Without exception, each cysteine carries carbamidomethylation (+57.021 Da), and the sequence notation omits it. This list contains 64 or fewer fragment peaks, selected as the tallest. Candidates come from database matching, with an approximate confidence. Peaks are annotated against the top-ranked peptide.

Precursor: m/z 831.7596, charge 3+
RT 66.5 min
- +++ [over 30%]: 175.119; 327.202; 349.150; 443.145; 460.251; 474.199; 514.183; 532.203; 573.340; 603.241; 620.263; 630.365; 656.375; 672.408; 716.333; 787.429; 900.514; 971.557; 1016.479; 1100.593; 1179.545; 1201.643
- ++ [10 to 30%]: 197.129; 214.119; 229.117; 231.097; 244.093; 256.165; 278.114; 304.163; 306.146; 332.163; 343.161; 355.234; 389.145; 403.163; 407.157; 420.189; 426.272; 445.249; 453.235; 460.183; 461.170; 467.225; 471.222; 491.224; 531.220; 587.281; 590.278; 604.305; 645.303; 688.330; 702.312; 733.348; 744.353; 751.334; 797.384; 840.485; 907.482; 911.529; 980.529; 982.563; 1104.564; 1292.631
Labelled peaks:
m/z 175.119: y1
m/z 304.163: y2
m/z 332.163: int(PAY)
m/z 445.249: int(PAYI)
m/z 460.251: y4
m/z 573.340: y5
m/z 590.278: b12 2+
m/z 672.408: y6
m/z 688.330: b14-H2O 2+
m/z 751.334: b8
m/z 787.429: y7
m/z 797.384: b16 2+
m/z 900.514: y8
m/z 971.557: y9
m/z 1016.479: b11
m/z 1100.593: y10
m/z 1179.545: b12
m/z 1201.643: y11
m/z 1292.631: b13
ID: VAHAGEEGPPAYITEALDVLGVER
Estimated probability: 99%
Modifications: none
Chemical formula: C110H173N29O37
Calculated mass: 2492.2547 Da
Error: +0.9 ppm
Matched intensity: 41%
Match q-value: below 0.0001
Residues whose order the peaks leave open: V1-G8, P9-A11, G21-V22

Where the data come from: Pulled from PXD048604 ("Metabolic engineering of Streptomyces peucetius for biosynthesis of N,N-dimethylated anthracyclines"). Sample source (organism): Streptomyces peucetius subsp. caesius. Proteolysis: trypsin. Tandem mass spectra were obtained on Q Exactive HF by means of HCD fragmentation.